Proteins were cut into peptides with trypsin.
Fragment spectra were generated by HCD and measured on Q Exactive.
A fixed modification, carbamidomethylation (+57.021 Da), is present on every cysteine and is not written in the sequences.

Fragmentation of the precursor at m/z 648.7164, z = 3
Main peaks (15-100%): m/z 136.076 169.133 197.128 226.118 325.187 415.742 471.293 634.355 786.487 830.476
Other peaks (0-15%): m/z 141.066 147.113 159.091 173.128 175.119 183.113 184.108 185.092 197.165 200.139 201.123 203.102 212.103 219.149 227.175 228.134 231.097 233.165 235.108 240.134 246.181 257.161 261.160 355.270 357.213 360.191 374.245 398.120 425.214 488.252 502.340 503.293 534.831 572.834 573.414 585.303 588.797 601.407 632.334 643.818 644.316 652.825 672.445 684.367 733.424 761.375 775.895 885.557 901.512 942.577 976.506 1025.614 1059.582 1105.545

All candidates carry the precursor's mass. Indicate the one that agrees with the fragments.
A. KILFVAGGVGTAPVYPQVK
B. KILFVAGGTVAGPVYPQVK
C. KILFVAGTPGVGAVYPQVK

It's A: KILFVAGGVGTAPVYPQVK. For the b and y ions, the match counts are 16 for A, 13 for B and 10 for C.

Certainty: very strong
Marked peaks: 471.29 [y4], 830.48 [y7], 634.36 [y5], 415.74 [y7²⁺], 169.13 [b3-H2O²⁺], 786.49 [b8], 226.12 [internal PQ], 197.13 [internal PV], 325.19 [internal PQV], 136.08 [Imm-Y], 733.42 [y6], 885.56 [b9], 1025.61 [b11-H2O], 360.19 [internal PVY], 246.18 [y2], 601.41 [b5], 901.51 [y8], 228.13 [internal QV], 147.11 [y1], 684.37 [internal PVYPQV], 261.16 [internal LF], 488.25 [internal VYPQ], 942.58 [b10], 672.45 [b6], 355.27 [b3], 585.30 [internal PVYPQ], 1059.58 [y10], 200.14 [internal QV-CO], 502.34 [b4], 357.21 [y3-NH3], 374.25 [internal ILF], 227.18 [internal IL], 233.17 [internal LF-CO], 573.41 [a5]